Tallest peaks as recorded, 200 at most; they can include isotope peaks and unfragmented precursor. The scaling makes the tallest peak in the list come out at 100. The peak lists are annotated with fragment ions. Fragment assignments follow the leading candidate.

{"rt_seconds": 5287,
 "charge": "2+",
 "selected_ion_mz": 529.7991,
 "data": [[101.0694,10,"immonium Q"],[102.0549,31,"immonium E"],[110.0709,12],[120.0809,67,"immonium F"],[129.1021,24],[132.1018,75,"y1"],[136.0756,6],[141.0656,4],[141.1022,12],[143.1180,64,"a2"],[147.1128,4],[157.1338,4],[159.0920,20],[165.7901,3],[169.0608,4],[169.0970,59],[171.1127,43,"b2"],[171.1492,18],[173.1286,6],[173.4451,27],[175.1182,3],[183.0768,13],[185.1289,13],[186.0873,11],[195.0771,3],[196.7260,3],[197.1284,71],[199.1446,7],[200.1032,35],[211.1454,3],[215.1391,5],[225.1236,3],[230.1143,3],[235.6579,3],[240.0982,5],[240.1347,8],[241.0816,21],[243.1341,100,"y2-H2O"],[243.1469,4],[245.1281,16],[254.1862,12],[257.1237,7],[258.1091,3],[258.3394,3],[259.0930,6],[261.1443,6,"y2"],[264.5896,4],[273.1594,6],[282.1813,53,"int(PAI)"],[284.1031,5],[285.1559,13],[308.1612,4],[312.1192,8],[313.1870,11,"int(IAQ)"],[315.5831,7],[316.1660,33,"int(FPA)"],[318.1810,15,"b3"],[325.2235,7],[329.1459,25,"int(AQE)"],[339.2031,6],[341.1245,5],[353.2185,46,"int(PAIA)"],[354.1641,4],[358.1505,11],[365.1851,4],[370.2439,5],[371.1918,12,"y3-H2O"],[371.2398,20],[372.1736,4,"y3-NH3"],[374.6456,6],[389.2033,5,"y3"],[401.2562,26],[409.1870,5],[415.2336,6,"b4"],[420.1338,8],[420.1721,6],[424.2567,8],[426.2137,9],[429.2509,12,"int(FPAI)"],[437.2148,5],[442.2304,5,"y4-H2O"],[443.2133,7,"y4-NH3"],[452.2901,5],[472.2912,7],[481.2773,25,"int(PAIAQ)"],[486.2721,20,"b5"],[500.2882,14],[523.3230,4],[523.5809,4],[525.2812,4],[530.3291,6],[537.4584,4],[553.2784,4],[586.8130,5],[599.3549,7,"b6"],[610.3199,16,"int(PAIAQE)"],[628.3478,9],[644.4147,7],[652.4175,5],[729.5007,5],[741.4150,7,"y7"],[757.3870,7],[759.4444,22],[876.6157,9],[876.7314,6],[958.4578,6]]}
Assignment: AVFPAIAQEI
Confidence: firm, 99%
Elemental formula: C50H79N11O14
Calculated mass: 1057.5808 Da
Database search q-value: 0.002
Taxon: Homo sapiens

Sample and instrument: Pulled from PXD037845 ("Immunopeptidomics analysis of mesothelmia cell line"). The analysed material came from Homo sapiens. No protease was added before measurement. MS instrument: Orbitrap Fusion.